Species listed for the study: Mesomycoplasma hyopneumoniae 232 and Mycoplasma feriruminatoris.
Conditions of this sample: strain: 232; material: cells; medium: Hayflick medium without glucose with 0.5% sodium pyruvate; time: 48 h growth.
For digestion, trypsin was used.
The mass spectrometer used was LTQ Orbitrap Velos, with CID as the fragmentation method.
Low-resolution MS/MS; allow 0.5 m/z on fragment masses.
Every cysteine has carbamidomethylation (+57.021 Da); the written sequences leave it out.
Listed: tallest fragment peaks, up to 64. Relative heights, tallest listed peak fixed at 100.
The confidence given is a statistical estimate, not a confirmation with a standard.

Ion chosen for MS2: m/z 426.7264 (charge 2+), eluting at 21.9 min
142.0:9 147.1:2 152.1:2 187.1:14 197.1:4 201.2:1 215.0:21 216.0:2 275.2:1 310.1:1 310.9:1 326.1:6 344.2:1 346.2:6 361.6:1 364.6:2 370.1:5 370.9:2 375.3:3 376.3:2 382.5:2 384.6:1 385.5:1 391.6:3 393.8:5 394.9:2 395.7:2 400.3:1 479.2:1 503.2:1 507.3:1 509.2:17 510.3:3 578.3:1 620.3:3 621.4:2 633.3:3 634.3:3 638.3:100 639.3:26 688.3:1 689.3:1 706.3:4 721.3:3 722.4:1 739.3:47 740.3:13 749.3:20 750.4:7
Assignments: y3 = 346.2; y4 = 509.2; y5 = 638.3; y6 = 739.3; y6^2 = 370.1; b2 = 215.0; b6 = 706.3; y5-H2O = 620.3; y6-H2O = 721.3; b2-H2O = 197.1; b3-H2O = 326.1; a2 = 187.1; y4 isotope = 510.3; y5 isotope = 639.3; y6 isotope = 740.3
Candidate: ITEYAQK
Probability: 0.99
Modified residues: none | Monoisotopic mass: 851.4389 Da | Intensity explained: 74% | Bond coverage: 5 of 6 | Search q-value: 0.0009 | Protein match: Leucine--tRNA ligase (leuS, Q5ZZP0) | Position in protein: 162-168 | Organism: Mesomycoplasma hyopneumoniae | Measured neutral mass: 851.438 Da | Order not shown by the fragments: A5-Q6